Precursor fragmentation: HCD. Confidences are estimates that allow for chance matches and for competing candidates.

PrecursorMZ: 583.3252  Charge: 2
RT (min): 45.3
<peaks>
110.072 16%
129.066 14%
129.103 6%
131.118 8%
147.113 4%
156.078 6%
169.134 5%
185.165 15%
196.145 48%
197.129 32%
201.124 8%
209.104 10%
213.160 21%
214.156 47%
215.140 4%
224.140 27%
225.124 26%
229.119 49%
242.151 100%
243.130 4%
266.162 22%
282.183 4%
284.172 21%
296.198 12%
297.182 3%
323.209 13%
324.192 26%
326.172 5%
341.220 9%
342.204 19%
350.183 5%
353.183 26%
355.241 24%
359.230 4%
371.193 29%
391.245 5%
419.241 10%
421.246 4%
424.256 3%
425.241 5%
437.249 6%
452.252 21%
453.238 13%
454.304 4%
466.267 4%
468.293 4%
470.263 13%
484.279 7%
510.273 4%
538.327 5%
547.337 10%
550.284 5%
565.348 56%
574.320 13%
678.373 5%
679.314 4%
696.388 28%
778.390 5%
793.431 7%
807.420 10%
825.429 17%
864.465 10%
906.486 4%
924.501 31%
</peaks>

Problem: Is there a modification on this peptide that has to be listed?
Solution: No reportable modification.

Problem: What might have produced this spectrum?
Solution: QIVEMPLAHK
Estimated probability: 99%
Alternative assignments: none

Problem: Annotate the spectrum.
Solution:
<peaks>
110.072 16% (immonium H)
129.066 14% (?)
129.103 6% (y1-H2O)
131.118 8% (?)
147.113 4% (y1)
156.078 6% (?)
169.134 5% (?)
185.165 15% (int. IV-CO)
196.145 48% (?)
197.129 32% (?)
201.124 8% (int. VE-CO)
209.104 10% (int. AH)
213.160 21% (int. IV)
214.156 47% (a2)
215.140 4% (?)
224.140 27% (b2-H2O)
225.124 26% (b2-NH3)
229.119 49% (int. VE)
242.151 100% (b2)
243.130 4% (?)
266.162 22% (y2-H2O)
282.183 4% (int. PLA)
284.172 21% (y2)
296.198 12% (?)
297.182 3% (?)
323.209 13% (b3-H2O)
324.192 26% (b3-NH3)
326.172 5% (?)
341.220 9% (b3)
342.204 19% (int. IVE)
350.183 5% (?)
353.183 26% (?)
355.241 24% (?)
359.230 4% (?)
371.193 29% (?)
391.245 5% (?)
419.241 10% (int. PLAH)
421.246 4% (?)
424.256 3% (?)
425.241 5% (?)
437.249 6% (?)
452.252 21% (b4-H2O)
453.238 13% (b4-NH3)
454.304 4% (?)
466.267 4% (?)
468.293 4% (y4)
470.263 13% (b4)
484.279 7% (?)
510.273 4% (b9²⁺)
538.327 5% (?)
547.337 10% (?)
550.284 5% (?)
565.348 56% (y5)
574.320 13% (precursor-H2O²⁺)
678.373 5% (?)
679.314 4% (?)
696.388 28% (y6)
778.390 5% (?)
793.431 7% (b7-H2O)
807.420 10% (y7-H2O)
825.429 17% (y7)
864.465 10% (b8-H2O)
906.486 4% (y8-H2O)
924.501 31% (y8)
</peaks>

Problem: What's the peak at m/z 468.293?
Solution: Identity of m/z 468.293: y4 - the last 4 residues (LAHK), charge 1+.